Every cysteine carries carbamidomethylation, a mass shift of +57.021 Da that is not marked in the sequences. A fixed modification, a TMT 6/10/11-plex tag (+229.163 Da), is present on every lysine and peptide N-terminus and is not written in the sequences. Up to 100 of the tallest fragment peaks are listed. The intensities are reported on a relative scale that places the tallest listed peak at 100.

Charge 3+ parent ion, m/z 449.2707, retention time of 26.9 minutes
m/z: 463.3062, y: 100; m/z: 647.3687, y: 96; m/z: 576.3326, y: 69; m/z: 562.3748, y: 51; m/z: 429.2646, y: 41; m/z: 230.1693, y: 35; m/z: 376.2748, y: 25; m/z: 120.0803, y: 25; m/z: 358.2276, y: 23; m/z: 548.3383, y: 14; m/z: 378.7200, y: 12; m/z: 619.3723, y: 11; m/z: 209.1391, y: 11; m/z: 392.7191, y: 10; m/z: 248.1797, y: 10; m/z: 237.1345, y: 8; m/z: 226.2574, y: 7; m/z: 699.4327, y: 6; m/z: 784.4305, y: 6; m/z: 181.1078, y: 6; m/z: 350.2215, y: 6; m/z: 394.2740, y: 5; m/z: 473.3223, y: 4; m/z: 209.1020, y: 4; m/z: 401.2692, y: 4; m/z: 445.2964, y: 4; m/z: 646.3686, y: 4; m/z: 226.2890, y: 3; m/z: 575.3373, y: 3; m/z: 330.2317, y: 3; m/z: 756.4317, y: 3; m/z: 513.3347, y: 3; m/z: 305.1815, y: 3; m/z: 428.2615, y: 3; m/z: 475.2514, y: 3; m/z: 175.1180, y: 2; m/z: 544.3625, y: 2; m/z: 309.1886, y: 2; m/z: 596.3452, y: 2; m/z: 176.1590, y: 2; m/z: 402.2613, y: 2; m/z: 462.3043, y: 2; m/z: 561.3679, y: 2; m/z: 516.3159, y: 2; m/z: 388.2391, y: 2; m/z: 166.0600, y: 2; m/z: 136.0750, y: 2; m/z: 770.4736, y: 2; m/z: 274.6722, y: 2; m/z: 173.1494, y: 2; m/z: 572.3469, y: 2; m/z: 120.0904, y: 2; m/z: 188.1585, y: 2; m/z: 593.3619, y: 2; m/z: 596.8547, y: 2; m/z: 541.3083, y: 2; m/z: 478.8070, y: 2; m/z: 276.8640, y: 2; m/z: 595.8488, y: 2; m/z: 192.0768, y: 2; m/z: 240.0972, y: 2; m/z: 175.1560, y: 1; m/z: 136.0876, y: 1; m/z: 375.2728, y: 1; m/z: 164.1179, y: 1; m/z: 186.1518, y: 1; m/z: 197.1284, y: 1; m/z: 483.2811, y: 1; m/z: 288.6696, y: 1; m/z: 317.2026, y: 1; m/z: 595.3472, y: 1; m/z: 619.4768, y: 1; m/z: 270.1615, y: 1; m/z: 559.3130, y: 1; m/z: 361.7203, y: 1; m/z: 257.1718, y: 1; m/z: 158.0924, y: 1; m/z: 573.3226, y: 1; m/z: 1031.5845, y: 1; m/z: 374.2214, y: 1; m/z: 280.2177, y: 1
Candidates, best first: {"QAFAHVSK": "secure"}
Modifications: only the fixed ones
Precursor mass error: -1.3 ppm
Matched intensity: 81%
Bond coverage: 7 of 7
Species: Homo sapiens
Precursor neutral mass: 1344.790 Da
Peaks accounted for:
* 120.0803 = F immonium
* 181.1078 = int AH-CO
* 209.1020 = int AH
* 209.1391 = int HV-CO
* 230.1693 = cleaved tag
* 237.1345 = int HV
* 330.2317 = a1
* 350.2215 = y4++
* 358.2276 = b1
* 376.2748 = y1
* 392.7191 = b5++
* 401.2692 = a2
* 429.2646 = b2
* 445.2964 = y2-H2O
* 463.3062 = y2
* 544.3625 = y3-H2O
* 548.3383 = a3
* 562.3748 = y3
* 576.3326 = b3
* 619.3723 = a4
* 647.3687 = b4
* 699.4327 = y4
* 756.4317 = a5
* 770.4736 = y5
* 784.4305 = b5

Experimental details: This sample is of Homo sapiens origin. Recorded for this sample: strain: SaOS-2; material: osteosarcoma cells; tmt mix: MST4 overexpression and empty vector control, three replicates each. enzyme=trypsin. Acquisition: HCD on Orbitrap Fusion.